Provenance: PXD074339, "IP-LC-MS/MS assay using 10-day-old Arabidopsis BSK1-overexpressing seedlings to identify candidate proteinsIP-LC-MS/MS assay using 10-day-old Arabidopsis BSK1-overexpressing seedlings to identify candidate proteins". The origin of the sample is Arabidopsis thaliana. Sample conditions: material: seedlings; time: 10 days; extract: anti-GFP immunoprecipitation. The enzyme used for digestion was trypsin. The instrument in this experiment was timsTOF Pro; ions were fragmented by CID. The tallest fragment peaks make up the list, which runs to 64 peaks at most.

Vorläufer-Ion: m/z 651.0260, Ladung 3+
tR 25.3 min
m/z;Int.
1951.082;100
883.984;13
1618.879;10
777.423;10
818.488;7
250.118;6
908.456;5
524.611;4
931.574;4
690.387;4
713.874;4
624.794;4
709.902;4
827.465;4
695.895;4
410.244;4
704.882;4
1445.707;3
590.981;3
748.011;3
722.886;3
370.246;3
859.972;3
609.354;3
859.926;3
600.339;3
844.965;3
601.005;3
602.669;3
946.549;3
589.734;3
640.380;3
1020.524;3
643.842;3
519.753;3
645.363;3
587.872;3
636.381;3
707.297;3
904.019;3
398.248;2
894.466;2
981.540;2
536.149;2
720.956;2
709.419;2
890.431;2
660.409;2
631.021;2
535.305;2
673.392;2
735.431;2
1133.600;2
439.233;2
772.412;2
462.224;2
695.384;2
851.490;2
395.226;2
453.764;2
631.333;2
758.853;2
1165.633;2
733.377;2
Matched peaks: 690.387 y6, 818.488 y7 +K, 931.574 y8 +L, 777.423 y13^2+, 883.984 y15^2+ +NV, 398.248 b4, 535.305 b5 +H, 1020.524 b9, 1133.600 b10 +L, 1618.879 b14, 645.363 prec-NH3^3+, 1951.082 prec
Proposed peptides: {"ALNVHENELLKDNKVSK": "90%"}
Mods: none | Monoisotopic mass: 1950.0534 Da | Precursor mass error: +1.4 ppm | Explained intensity: 52% | Backbone bonds with an ion: 7 of 16 | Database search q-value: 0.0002 | Measured neutral mass: 1950.056 Da | Residues the ladder does not order: A1-L2, N3-V4, E6-L9, D12-K14, V15-K17